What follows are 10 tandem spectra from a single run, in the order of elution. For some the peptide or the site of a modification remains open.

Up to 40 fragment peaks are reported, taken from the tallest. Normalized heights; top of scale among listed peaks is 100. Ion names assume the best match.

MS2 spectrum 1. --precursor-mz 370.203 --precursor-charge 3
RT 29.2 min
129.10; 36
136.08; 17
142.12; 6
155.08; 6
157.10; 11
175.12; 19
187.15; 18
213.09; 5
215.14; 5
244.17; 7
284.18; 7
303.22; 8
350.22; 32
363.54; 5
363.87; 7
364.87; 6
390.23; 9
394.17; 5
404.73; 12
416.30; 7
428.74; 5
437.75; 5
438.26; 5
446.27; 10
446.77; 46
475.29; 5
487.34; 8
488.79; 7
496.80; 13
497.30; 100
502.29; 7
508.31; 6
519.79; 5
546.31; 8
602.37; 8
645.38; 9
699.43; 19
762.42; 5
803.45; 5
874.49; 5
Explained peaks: none made
Interpretation: no reliable match

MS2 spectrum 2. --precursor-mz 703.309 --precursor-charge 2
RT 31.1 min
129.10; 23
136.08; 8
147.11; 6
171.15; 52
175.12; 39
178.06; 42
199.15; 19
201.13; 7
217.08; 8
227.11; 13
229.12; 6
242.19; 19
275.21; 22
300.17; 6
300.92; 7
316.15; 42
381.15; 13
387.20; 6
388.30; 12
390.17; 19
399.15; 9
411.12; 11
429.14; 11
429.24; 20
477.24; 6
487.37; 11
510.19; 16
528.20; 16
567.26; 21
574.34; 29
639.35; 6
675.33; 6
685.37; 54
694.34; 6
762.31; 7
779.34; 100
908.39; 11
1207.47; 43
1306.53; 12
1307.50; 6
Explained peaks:
175.12 y1
567.26 y4
779.34 y6
390.17 y6(2+)
908.39 y7
1207.47 y10
1306.53 y11
199.15 b2
762.31 y6-17
171.15 a2
217.08 int SE
227.11 int EP
136.08 imm Y
Interpretation: VVN[Ammonia-loss]DSEPDYNDR [favoured, 70%]

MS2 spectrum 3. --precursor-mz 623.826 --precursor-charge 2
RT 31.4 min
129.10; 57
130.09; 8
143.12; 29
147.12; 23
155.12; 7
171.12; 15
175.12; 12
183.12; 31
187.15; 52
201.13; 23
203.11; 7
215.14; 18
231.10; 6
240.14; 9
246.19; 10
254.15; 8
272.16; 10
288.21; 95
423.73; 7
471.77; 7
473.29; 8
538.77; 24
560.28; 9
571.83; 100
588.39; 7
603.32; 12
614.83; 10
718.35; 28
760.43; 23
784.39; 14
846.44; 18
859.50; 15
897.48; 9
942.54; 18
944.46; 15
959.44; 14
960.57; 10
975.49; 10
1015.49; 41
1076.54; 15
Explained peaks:
175.12 y1
288.21 y2
603.32 y5
718.35 y6
846.44 y7
423.73 y7(2+)
975.49 y8
1076.54 y9
538.77 y9(2+)
171.12 b2
272.16 b3
959.44 b9
254.15 b3-18
143.12 a2
Interpretation: GITEKDAEDIR [secure, 99%]
Formula: C51H87N15O21

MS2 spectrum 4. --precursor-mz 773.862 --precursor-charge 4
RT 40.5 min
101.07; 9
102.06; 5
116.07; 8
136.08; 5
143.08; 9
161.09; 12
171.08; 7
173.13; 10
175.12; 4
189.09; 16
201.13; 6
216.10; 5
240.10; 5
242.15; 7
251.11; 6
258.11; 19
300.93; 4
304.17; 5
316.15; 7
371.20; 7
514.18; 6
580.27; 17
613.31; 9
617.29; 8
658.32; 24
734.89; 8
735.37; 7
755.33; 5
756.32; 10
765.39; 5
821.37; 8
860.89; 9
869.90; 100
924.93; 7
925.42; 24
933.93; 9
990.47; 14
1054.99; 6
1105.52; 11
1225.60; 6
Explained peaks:
613.31 y10(2+)
821.37 y14(2+)
869.90 y15(2+)
580.27 y15(3+)
933.93 y16(2+)
990.47 y17(2+)
1054.99 y18(2+)
1105.52 y19(2+)
189.09 b2
116.07 y2-17(2+)
860.89 y15-18(2+)
924.93 y16-18(2+)
925.42 y16-17(2+)
171.08 b2-18
258.11 b3-18
371.20 b4-18
161.09 a2
173.13 int SI-28
201.13 int SI
216.10 int SQ
242.15 int IQ
251.11 int YS
316.15 int SID
514.18 int PGDED
101.07 imm Q
102.06 imm E
136.08 imm Y
Interpretation: STSIDYSQTEIQPGDEDHRGFSYETTK via the M+1 peak [probable, 90%]
Formula: C131H195N35O52

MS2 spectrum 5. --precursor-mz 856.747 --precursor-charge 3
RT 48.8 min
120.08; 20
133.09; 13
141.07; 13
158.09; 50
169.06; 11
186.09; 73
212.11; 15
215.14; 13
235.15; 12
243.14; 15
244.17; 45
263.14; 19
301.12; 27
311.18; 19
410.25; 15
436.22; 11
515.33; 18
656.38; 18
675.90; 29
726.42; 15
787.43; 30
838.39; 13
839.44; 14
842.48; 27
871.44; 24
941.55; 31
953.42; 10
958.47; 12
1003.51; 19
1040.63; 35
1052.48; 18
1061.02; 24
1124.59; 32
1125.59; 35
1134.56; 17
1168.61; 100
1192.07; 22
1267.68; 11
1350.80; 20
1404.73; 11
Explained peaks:
871.44 y8
436.22 y8(2+)
958.47 y9
1168.61 y11
1267.68 y12
1404.73 y13
1003.51 y19(2+)
1061.02 y20(2+)
1134.56 y21(2+)
1192.07 y22(2+)
186.09 b2
301.12 b3
169.06 b2-17
158.09 a2
120.08 imm F
Interpretation: NADFDGDQMAVHVPLSPEAQAEAR [probable, 90%]
Formula: C108H166N32O39S

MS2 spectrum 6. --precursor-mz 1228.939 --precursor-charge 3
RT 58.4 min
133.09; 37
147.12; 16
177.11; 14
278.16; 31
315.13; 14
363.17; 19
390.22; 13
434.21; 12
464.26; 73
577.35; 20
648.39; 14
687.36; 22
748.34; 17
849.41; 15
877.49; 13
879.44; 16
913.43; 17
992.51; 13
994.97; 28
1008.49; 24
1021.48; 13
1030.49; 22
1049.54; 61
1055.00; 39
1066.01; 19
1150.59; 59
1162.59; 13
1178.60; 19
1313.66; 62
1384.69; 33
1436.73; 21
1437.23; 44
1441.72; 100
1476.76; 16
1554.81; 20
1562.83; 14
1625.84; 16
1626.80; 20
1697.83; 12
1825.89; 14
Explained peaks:
147.12 y1
278.16 y2
464.26 y4
577.35 y5
648.39 y6
877.49 y8
992.51 y9
1049.54 y10
1150.59 y11
1313.66 y12
1384.69 y13
1441.72 y14
1554.81 y15
1625.84 y16
849.41 b17(2+)
913.43 b18(2+)
994.97 b19(2+)
1030.49 b20(2+)
1066.01 b21(2+)
748.34 b15-18(2+)
1021.48 b20-18(2+)
363.17 int AQY
434.21 int AQYA
Interpretation: AMTELN[Deamidated]GHATSNPTSIAQYAALGAYTGDQTAISVMK [favoured, 65%]; else AMTELNGHATSN[Deamidated]PTSIAQYAALGAYTGDQTAISVMK [outside chance, 15%]
Localization is not certain.

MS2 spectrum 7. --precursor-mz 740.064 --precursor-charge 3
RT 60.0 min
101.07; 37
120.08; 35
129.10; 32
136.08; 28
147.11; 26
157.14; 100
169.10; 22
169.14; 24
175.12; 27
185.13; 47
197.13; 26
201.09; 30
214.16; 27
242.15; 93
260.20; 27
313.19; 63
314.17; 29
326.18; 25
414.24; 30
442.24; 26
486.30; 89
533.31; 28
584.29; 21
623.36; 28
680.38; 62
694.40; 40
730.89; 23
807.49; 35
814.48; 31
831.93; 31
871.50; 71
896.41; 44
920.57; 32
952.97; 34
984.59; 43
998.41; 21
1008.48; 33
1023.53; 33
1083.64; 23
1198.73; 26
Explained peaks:
147.11 y1
260.20 y2
486.30 y4
623.36 y5
694.40 y6
807.49 y7
920.57 y8
1083.64 y9
831.93 y14(2+)
242.15 b3
313.19 b4
442.24 b5
129.10 y1-18
533.31 y9-18(2+)
101.07 a2
214.16 a3
414.24 a5
157.14 int IA-28
185.13 int IA
201.09 int AE
136.08 imm Y
Interpretation: AGIAEIMTAM[Oxidation]EYLIAHPEIK via the M+1 peak [uncertain, 55%]; else AGIAEIM[Oxidation]TAMEYLIAHPEIK via the M+1 peak [uncertain, 40%]
Localization is not certain.

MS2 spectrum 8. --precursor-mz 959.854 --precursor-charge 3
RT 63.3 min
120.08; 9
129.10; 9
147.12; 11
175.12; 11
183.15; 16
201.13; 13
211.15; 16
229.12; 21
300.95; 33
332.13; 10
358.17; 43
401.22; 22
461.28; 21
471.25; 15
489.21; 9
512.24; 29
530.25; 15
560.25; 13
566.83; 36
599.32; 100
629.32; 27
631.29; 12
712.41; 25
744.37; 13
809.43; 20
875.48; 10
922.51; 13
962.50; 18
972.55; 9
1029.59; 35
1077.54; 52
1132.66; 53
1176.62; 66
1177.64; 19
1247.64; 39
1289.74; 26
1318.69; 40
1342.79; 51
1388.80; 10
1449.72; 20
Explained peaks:
175.12 y1
809.43 y7
922.51 y8
1132.66 y10
566.83 y10(2+)
1342.79 y12
120.08 imm F
Interpretation: GTGKW[Dioxidation]TSQSALDLGTPLPLITESVFAR [outside chance, 30%]

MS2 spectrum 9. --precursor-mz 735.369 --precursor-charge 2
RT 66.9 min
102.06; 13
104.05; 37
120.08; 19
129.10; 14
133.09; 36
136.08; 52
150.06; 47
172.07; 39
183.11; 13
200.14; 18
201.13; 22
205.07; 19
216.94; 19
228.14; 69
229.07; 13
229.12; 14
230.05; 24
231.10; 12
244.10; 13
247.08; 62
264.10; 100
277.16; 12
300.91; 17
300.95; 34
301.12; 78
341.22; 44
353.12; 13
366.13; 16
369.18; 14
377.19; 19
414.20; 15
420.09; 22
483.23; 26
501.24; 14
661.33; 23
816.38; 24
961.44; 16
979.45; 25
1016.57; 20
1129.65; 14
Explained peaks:
150.06 y1
264.10 y2
377.19 y3
172.07 b2
301.12 b3
414.20 b4
501.24 b5
816.38 b8
979.45 b9
247.08 y2-17
483.23 b5-18
961.44 b9-18
183.11 int LS-18
200.14 int LN-28
201.13 int LS
228.14 int LN
277.16 int YL
341.22 int LLN
366.13 int SDY
102.06 imm E
104.05 imm M
136.08 imm Y
Interpretation: NGELSLSDYLLNM via the M+1 peak [secure, 99%]
Formula: C63H101N15O23S

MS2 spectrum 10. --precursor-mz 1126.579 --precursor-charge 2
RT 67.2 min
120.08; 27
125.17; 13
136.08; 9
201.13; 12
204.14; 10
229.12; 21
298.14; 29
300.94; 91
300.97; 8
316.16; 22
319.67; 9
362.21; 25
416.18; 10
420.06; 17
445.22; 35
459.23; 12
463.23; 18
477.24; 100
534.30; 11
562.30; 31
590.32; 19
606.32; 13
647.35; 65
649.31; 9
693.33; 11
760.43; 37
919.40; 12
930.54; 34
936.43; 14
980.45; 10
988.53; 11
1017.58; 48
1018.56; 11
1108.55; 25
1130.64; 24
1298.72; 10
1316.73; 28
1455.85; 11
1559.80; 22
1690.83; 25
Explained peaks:
204.14 y2
362.21 y4
477.24 y5
590.32 y6
647.35 y7
760.43 y8
930.54 y10
1017.58 y11
1130.64 y12
1316.73 y14
1559.80 y16
1690.83 y17
229.12 b2
316.16 b3
463.23 b4
562.30 b5
693.33 b6
936.43 b8
459.23 y5-18
1298.72 y14-18
298.14 b3-18
445.22 b4-18
919.40 b8-17
201.13 a2
534.30 a5
120.08 imm F
Interpretation: DLSFVMNEGEISGLLGIN[Deamidated]GTGK [secure, 99%]
Formula: C97H158N24O35S

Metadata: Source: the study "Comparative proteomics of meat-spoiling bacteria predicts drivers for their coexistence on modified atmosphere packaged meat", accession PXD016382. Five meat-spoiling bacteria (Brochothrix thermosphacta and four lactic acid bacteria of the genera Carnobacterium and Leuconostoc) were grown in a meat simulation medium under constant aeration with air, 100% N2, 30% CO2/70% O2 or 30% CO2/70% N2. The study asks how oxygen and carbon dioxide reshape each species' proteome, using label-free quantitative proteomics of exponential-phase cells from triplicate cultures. Conditions of this sample: material: bacterial cells; medium: meat simulation medium; time: exponential growth phase. The peptides come from proteins digested with trypsin. Spectra from Q Exactive HF-X, fragmentation method HCD.